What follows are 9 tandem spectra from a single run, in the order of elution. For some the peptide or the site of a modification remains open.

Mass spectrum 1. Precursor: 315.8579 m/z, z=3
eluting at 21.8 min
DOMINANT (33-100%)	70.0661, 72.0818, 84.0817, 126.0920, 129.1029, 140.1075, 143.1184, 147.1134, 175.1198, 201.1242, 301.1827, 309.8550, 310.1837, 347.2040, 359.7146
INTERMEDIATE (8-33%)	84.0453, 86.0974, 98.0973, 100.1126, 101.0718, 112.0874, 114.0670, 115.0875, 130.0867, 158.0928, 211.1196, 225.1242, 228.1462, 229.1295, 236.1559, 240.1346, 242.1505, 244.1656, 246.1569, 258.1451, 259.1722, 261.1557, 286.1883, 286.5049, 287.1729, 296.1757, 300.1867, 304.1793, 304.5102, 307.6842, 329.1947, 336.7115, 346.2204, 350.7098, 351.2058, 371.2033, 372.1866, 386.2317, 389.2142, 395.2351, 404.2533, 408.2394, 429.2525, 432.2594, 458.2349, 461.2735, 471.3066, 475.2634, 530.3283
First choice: ARTK[Methyl]QTAR
Confidence: fairly high, 90%
Modified residues: methylation on K4; Share of listed intensity explained: 35%; Observed mass: 944.552 Da
Peak identities: 175.1198 -> y1+, 246.1569 -> y2+, 347.2040 -> y3+, 475.2634 -> y4+, 359.7146 -> y6++, 228.1462 -> b2+, 329.1947 -> b3+, 471.3066 -> b4+, 236.1559 -> b4++, 300.1867 -> b5++, 350.7098 -> b6++, 386.2317 -> b7++, 158.0928 -> y1-NH3+, 229.1295 -> y2-NH3+, 458.2349 -> y4-NH3+, 351.2058 -> y6-NH3++, 429.2525 -> y7-NH3++, 211.1196 -> b2-NH3+, 309.8550 -> precursor-H2O+++, 310.1837 -> precursor-NH3+++, 84.0453 -> Q-NH3 immonium, 101.0718 -> Q immonium, 112.0874 -> R-NH3 immonium

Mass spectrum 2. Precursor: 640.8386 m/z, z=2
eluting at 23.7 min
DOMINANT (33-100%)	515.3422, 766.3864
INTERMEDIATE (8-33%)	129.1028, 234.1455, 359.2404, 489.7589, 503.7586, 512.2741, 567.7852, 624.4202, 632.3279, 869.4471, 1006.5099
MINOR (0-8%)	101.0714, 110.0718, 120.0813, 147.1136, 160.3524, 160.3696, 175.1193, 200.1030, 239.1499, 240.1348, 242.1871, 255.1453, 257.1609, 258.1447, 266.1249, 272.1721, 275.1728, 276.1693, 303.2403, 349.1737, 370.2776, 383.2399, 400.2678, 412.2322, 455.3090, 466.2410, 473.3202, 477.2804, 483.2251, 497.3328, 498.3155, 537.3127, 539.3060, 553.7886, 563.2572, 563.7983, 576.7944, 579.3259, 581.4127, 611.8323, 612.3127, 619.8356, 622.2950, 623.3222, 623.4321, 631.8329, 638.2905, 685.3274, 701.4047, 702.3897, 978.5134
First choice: AQAREEK[Propionyl]HQK
Confidence: fairly high, 90%
Modified residues: propionylation on K7; Share of listed intensity explained: 28%; Observed mass: 1279.663 Da
Peak identities: 147.1136 -> y1+, 275.1728 -> y2+, 412.2322 -> y3+, 200.1030 -> b2+, 685.3274 -> b6+, 869.4471 -> b7+, 1006.5099 -> b8+, 503.7586 -> b8++, 567.7852 -> b9++, 129.1028 -> y1-H2O+, 257.1609 -> y2-H2O+, 258.1447 -> y2-NH3+, 579.3259 -> y4-NH3+, 978.5134 -> a8+, 631.8329 -> precursor-H2O++, 632.3279 -> precursor-NH3++, 101.0714 -> Q immonium, 110.0718 -> H immonium

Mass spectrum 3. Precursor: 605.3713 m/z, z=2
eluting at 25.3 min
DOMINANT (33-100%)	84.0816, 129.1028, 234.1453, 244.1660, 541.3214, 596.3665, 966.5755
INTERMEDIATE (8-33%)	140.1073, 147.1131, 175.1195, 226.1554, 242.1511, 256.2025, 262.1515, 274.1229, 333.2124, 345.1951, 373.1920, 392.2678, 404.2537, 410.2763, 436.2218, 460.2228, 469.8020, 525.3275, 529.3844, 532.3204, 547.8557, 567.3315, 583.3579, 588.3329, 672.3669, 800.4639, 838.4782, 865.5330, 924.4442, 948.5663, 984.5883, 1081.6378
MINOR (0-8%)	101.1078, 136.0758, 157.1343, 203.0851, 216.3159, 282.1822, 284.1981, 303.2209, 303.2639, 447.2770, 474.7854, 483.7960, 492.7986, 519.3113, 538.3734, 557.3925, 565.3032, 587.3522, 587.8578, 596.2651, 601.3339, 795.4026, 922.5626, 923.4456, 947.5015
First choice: KPK[Propionyl]KAAGGATPK
Confidence: fairly high, 90%
Modified residues: propionylation on K3; Share of listed intensity explained: 56%; Observed mass: 1208.728 Da
Peak identities: 147.1131 -> y1+, 244.1660 -> y2+, 601.3339 -> y7+, 672.3669 -> y8+, 800.4639 -> y9+, 984.5883 -> y10+, 492.7986 -> y10++, 1081.6378 -> y11+, 541.3214 -> y11++, 226.1554 -> b2+, 410.2763 -> b3+, 538.3734 -> b4+, 865.5330 -> b9+, 966.5755 -> b10+, 483.7960 -> b10++, 532.3204 -> b11++, 129.1028 -> y1-H2O+, 392.2678 -> b3-H2O+, 948.5663 -> b10-H2O+, 474.7854 -> b10-H2O++, 101.1078 -> a1+, 596.3665 -> precursor-H2O++, 282.1822 -> internal PK[Propionyl], 84.0816 -> K-NH3 immonium

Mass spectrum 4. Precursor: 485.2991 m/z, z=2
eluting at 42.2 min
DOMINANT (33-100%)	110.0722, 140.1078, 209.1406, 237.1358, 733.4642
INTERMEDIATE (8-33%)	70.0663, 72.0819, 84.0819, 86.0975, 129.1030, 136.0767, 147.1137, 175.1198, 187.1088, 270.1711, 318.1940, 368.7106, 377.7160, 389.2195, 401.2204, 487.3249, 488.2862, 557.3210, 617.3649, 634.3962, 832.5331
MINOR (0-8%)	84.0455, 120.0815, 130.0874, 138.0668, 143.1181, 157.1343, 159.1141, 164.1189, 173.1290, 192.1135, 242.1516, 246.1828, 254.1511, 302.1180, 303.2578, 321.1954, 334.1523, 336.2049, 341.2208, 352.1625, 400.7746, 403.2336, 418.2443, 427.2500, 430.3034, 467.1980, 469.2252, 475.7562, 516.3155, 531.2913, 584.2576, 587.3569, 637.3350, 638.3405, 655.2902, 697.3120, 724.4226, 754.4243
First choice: HVVFGK[Propionyl]VK
Confidence: fairly high, 90%
Modified residues: propionylation on K6; Share of listed intensity explained: 61%; Observed mass: 968.584 Da
Peak identities: 147.1137 -> y1+, 246.1828 -> y2+, 430.3034 -> y3+, 487.3249 -> y4+, 634.3962 -> y5+, 733.4642 -> y6+, 832.5331 -> y7+, 237.1358 -> b2+, 336.2049 -> b3+, 724.4226 -> b6+, 129.1030 -> y1-H2O+, 130.0874 -> y1-NH3+, 617.3649 -> y5-NH3+, 318.1940 -> b3-H2O+, 209.1406 -> a2+, 242.1516 -> internal GK[Propionyl], 341.2208 -> internal GK[Propionyl]V, 389.2195 -> internal FGK[Propionyl], 403.2336 -> internal VVFG, 488.2862 -> internal VFGK[Propionyl], 72.0819 -> V immonium, 84.0819 -> K-NH3 immonium, 110.0722 -> H immonium, 120.0815 -> F immonium

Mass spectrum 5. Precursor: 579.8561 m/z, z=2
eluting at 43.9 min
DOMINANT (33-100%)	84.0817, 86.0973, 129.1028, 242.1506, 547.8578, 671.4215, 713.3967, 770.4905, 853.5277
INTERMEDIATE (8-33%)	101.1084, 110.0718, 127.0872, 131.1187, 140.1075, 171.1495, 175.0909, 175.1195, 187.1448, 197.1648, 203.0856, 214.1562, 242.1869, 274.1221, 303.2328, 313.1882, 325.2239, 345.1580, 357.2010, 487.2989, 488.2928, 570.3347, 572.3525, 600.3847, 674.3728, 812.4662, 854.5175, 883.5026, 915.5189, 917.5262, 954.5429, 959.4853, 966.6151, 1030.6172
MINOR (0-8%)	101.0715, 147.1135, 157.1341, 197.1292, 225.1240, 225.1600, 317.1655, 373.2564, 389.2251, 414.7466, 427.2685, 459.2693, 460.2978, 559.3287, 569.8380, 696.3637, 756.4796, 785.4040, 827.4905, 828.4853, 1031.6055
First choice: KLM[Oxidation]VALAK[Propionyl]GR
Confidence: fairly high, 90%
Modified residues: oxidation on M3 and propionylation on K8; Share of listed intensity explained: 45%; Observed mass: 1157.698 Da
Peak identities: 175.1195 -> y1+, 487.2989 -> y4+, 600.3847 -> y5+, 671.4215 -> y6+, 770.4905 -> y7+, 917.5262 -> y8+, 459.2693 -> y8++, 1030.6172 -> y9+, 242.1869 -> b2+, 389.2251 -> b3+, 488.2928 -> b4+, 559.3287 -> b5+, 853.5277 -> y8-CH4SO+, 427.2685 -> y8-CH4SO++, 966.6151 -> y9-CH4SO+, 225.1600 -> b2-NH3+, 325.2239 -> b3-CH4SO+, 101.1084 -> a1+, 460.2978 -> a4+, 547.8578 -> precursor-CH4SO++, 313.1882 -> internal AK[Propionyl]G, 84.0817 -> K-NH3 immonium, 86.0973 -> L/I immonium

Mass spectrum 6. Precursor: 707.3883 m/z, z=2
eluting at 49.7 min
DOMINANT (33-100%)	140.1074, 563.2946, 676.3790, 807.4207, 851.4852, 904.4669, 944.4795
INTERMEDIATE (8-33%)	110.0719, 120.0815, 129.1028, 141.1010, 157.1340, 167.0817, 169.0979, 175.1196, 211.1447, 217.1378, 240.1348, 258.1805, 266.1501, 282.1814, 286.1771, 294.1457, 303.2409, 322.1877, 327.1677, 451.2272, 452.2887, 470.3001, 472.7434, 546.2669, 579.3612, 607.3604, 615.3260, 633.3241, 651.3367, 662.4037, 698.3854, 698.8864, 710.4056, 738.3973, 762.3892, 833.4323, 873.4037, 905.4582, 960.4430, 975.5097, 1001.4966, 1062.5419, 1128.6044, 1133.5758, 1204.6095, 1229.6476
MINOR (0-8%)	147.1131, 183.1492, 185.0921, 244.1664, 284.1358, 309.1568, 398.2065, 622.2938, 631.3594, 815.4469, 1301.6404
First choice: K[Propionyl]TK[Propionyl]HMLPSGFR
Confidence: low, 55%
Close rivals: [Propionyl]-KTK[Propionyl]HMLPSGFR (very low, 30%)
Same sequence; the site is what is uncertain.
Observed mass: 1412.762 Da
Peak identities (best match): 175.1196 -> y1+, 322.1877 -> y2+, 563.2946 -> y5+, 676.3790 -> y6+, 807.4207 -> y7+, 944.4795 -> y8+, 472.7434 -> y8++, 1128.6044 -> y9+, 1229.6476 -> y10+, 615.3260 -> y10++, 286.1771 -> b2+, 470.3001 -> b3+, 607.3604 -> b4+, 738.3973 -> b5+, 851.4852 -> b6+, 546.2669 -> y5-NH3+, 452.2887 -> b3-H2O+, 157.1340 -> a1+, 258.1805 -> a2+, 579.3612 -> a4+, 710.4056 -> a5+, 698.3854 -> precursor-H2O++, 167.0817 -> internal PS-H2O, 183.1492 -> internal LP-CO, 185.0921 -> internal PS, 211.1447 -> internal LP, 110.0719 -> H immonium, 120.0815 -> F immonium, 698.8864 -> precursor-H2O++ isotope

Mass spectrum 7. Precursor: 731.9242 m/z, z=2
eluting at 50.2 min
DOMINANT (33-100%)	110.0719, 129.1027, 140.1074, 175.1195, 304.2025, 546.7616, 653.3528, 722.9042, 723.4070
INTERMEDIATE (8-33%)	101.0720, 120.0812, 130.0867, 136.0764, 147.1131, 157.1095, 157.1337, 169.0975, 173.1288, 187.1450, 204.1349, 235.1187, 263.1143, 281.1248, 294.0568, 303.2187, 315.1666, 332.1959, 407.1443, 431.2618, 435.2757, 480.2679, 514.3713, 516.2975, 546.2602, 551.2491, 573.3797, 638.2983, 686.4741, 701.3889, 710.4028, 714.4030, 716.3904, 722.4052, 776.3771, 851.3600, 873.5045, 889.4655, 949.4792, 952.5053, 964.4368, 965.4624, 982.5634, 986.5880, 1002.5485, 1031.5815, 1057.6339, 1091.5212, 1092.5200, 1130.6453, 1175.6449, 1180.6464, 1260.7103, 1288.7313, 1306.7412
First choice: K[Propionyl]FKLITEDVQGK picked at isotope +1
Confidence: low, 45%
Close rivals: KFK[Propionyl]LITEDVQGK picked at isotope +1 (very low, 30%)
Same sequence; the site is what is uncertain.
Observed mass: 1461.834 Da (M+1 peak)
Peak identities (best match): 147.1131 -> y1+, 204.1349 -> y2+, 431.2618 -> y4+, 776.3771 -> y7+, 889.4655 -> y8+, 1002.5485 -> y9+, 332.1959 -> b2+, 573.3797 -> b4+, 1031.5815 -> b8+, 516.2975 -> b8++, 1130.6453 -> b9+, 129.1027 -> y1-H2O+, 130.0867 -> y1-NH3+, 315.1666 -> b2-NH3+, 157.1337 -> a1+, 304.2025 -> a2+, 722.9042 -> precursor-NH3++, 101.0720 -> Q immonium, 120.0812 -> F immonium, 723.4070 -> precursor-NH3++ isotope

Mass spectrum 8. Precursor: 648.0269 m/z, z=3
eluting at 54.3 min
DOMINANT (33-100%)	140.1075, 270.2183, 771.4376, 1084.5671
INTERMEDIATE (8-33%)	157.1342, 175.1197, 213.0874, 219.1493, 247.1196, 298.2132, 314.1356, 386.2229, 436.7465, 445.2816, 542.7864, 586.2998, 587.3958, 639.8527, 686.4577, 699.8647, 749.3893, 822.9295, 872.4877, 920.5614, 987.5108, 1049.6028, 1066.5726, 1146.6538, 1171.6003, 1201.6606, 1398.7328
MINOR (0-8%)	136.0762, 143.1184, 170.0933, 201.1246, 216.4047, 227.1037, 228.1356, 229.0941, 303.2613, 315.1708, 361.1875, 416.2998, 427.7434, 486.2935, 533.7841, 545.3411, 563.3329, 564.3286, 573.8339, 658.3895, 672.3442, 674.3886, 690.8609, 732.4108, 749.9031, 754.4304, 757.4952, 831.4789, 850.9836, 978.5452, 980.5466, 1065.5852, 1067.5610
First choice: K[Propionyl]IFVGGLSPDTPEEKIR
Confidence: fairly high, 85%
Modified residues: propionylation on K1; Share of listed intensity explained: 63%; Observed mass: 1941.059 Da
Peak identities: 175.1197 -> y1+, 416.2998 -> y3+, 545.3411 -> y4+, 674.3886 -> y5+, 771.4376 -> y6+, 386.2229 -> y6++, 872.4877 -> y7+, 436.7465 -> y7++, 987.5108 -> y8+, 1084.5671 -> y9+, 542.7864 -> y9++, 1171.6003 -> y10+, 586.2998 -> y10++, 1398.7328 -> y13+, 699.8647 -> y13++, 822.9295 -> y15++, 298.2132 -> b2+, 445.2816 -> b3+, 658.3895 -> b6+, 427.7434 -> y7-H2O++, 533.7841 -> y9-H2O++, 690.8609 -> b13-NH3++, 157.1342 -> a1+, 270.2183 -> a2+, 201.1246 -> internal LS, 213.0874 -> internal PD, 227.1037 -> internal PE, 228.1356 -> internal GGL, 314.1356 -> internal PDT, 361.1875 -> internal FVGG

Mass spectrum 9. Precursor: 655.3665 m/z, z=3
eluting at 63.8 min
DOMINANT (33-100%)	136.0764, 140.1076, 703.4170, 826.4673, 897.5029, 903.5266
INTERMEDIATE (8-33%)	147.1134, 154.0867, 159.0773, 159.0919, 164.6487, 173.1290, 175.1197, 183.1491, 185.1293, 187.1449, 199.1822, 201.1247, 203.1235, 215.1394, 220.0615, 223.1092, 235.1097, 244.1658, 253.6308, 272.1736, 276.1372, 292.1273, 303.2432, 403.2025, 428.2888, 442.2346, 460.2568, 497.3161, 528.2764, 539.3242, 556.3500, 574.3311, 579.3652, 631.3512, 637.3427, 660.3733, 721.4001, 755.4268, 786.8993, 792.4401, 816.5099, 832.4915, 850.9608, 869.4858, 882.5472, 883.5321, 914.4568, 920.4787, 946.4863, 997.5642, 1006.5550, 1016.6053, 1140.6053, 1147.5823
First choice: KVDIIADAAYSIFQK[Propionyl]PK picked at isotope +1
Confidence: fairly high, 90%
Modified residues: propionylation on K15; Share of listed intensity explained: 39%; Observed mass: 1963.078 Da (M+1 peak)
Peak identities: 147.1134 -> y1+, 244.1658 -> y2+, 428.2888 -> y3+, 556.3500 -> y4+, 703.4170 -> y5+, 816.5099 -> y6+, 903.5266 -> y7+, 755.4268 -> b7+, 826.4673 -> b8+, 897.5029 -> b9+, 1147.5823 -> b11+, 539.3242 -> y4-NH3+, 460.2568 -> internal FQK[Propionyl], 136.0764 -> Y immonium

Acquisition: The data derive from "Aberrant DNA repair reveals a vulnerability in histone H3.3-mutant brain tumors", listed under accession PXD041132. The sample was taken from Homo sapiens. Experimental condition: strain: U2OS; material: cells (histone gel bands from total extract). The peptides come from proteins digested with trypsin. Instrument used: Q Exactive HF. Fragmentation used: HCD.